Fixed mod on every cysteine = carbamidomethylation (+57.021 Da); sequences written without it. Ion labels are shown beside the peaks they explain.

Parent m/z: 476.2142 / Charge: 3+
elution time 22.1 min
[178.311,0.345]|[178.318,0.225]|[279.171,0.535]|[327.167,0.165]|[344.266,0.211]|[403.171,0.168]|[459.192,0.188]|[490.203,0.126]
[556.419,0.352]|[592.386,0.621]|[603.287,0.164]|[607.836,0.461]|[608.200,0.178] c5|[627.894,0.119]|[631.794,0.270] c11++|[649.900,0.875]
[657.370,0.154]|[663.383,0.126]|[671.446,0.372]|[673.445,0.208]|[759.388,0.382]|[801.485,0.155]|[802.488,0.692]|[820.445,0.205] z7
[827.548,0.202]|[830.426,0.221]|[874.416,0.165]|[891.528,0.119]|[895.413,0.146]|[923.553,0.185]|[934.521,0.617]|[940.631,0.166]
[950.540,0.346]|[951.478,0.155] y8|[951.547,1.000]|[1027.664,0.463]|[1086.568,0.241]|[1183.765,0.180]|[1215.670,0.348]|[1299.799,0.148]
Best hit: ECADDRADLAKY
Confidence in the match: high, 90%
Elemental formula: C58H91N17O23S | Calculated monoisotopic mass: 1425.6194 Da | Matched intensity: 7% | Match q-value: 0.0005 | Residues the ladder does not order: E1-D4, R6-K11

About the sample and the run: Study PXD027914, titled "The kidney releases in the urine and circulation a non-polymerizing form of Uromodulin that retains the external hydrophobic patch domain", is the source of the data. The analysed material came from Homo sapiens. The sample: method: Orbitrap Fusion Lumos, chymotrypsin digest, EThcD. The peptides result from digestion with chymotrypsin. Method used for fragmentation: EThcD.